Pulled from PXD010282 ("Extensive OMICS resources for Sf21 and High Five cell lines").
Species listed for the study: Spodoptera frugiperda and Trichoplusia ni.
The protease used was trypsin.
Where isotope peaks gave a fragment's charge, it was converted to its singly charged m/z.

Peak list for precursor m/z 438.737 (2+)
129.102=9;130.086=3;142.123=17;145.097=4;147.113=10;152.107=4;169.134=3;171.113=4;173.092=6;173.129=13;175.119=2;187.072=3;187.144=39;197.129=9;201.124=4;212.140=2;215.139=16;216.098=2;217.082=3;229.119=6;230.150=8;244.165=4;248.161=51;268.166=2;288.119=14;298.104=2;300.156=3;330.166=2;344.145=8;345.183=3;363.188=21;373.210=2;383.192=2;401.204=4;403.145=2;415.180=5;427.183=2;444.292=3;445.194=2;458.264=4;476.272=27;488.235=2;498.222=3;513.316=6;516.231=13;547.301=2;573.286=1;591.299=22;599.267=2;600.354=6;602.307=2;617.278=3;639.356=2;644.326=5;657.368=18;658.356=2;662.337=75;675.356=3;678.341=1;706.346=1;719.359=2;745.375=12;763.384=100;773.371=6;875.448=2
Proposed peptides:
1. ITADIDTK [0.50]
2. ITADLDTK [0.50]
Measured neutral mass: 875.459 Da
Fragment ions for the first candidate: 763.384: y7; 662.337: y6; 248.161: y2; 187.144: a2; 476.272: y4; 591.299: y5; 363.188: y3; 215.139: b2; 288.119: int(TAD); 745.375: y7-H2O; 147.113: y1; 197.129: b2-H2O; 129.102: y1-H2O; 230.150: y2-H2O; 344.145: int(DID); 173.092: int(TA); 229.119: int(DI); 644.326: y6-H2O; 415.180: int(ADID); 145.097: int(TA-CO); 401.204: b4; 458.264: y4-H2O; 201.124: int(DI-CO); 187.072: int(AD); 300.156: int(ADI); 130.086: y1-NH3; 217.082: int(DT); 330.166: int(IDT); 268.166: b3-H2O; 445.194: int(DIDT); 373.210: a4; 383.192: b4-H2O; 573.286: y5-H2O